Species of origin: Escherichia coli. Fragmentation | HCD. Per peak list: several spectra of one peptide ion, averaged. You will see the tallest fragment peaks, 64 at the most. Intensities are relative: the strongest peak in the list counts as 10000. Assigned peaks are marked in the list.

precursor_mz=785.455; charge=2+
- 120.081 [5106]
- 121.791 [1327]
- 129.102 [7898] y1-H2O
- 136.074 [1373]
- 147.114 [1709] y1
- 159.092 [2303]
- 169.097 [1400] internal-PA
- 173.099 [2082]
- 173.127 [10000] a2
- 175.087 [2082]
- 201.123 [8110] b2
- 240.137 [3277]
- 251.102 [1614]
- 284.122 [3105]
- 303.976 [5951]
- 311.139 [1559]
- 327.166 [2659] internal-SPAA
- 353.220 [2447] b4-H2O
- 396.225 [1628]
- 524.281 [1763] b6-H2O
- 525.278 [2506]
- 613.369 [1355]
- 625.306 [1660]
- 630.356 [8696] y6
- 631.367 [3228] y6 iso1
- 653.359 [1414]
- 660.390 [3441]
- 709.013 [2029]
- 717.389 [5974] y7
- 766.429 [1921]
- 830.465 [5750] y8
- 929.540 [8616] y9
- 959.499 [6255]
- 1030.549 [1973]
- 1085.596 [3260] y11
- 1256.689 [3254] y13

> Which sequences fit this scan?
1. SIIGNGVVLSPAALMK (99%)